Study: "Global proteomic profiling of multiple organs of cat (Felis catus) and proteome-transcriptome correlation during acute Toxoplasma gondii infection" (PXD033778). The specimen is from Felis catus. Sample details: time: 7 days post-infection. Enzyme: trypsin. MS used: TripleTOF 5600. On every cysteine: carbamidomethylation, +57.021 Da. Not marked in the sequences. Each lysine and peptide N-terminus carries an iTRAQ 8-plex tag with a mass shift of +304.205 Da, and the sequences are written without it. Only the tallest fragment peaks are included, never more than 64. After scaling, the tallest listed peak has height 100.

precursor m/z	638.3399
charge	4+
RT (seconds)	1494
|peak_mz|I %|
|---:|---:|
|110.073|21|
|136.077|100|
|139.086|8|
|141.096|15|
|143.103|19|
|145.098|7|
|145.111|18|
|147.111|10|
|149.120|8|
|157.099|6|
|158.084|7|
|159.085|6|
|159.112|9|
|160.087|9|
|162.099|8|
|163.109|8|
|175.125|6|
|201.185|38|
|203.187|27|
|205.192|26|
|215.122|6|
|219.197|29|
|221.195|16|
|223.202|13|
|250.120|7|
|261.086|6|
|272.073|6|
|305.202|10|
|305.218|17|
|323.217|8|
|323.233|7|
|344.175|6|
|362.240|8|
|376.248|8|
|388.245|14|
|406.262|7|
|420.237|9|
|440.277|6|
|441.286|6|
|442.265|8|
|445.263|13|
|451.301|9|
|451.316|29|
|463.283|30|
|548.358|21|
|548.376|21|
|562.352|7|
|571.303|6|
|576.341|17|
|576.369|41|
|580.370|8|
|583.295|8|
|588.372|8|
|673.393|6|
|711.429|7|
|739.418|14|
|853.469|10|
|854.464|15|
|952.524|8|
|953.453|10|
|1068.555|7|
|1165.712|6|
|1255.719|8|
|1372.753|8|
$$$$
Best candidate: TGLYNYYDDEKEK
Certainty: firm
Mods: only the fixed ones; Theoretical neutral mass: 2549.3418 Da; Error: -4.4 ppm; Share of listed intensity explained: 32%; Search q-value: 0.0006; From protein: Serpin H1 (SERPINH1, A0ABI7YBK5); Taxon: Felis catus; Order taken from the database: Y6-K11
Annotated peaks:
136.077: imm Y
406.262: b1+
445.263: b2-H2O+
451.316: y1+
463.283: b2+
548.376: a3+
562.352: y2-H2O+
576.369: b3+
580.370: y2+
739.418: b4+
853.469: b5+